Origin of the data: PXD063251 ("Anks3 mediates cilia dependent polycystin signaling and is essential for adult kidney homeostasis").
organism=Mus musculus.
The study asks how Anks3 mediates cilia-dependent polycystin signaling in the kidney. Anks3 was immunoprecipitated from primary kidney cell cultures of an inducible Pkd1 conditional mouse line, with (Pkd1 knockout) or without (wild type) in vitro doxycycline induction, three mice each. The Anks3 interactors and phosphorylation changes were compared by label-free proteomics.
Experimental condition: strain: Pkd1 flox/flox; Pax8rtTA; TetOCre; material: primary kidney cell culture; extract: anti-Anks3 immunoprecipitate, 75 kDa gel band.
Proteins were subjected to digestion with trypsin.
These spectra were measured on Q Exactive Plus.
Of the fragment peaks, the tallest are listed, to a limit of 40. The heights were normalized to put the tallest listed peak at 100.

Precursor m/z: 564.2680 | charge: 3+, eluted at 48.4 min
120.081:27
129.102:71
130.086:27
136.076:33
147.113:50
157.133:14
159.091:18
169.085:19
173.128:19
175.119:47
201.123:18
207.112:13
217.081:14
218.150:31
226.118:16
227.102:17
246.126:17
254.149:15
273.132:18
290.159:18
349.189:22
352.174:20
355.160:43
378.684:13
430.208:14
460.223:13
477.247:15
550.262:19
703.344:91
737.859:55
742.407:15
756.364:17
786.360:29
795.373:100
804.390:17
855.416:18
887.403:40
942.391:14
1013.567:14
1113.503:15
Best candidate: TN(deam)GTRPQMTPEQMAK
Est. probability: 99%
Other candidates: none
Formula: C68H115N21O25S2
Theoretical neutral mass: 1689.7814 Da
Precursor mass error: +0.4 ppm
Intensity explained: 66%
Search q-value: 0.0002
Protein: Unconventional myosin-VI (Myo6, V9GX76)
Ions assigned:
- 129.102: y1-H2O
- 130.086: y1-NH3
- 147.113: y1
- 201.123: y2-NH3
- 217.081: b2
- 218.150: y2
- 226.118: int(PQ)
- 227.102: int(PE)
- 349.189: y3
- 352.174: y6 2+
- 355.160: int(PEQ)
- 378.684: b7 2+
- 460.223: y4-NH3
- 477.247: y4
- 703.344: y6
- 737.859: y13 2+
- 756.364: b7
- 786.360: y14-H2O 2+
- 795.373: y14 2+
- 804.390: y7
- 887.403: b8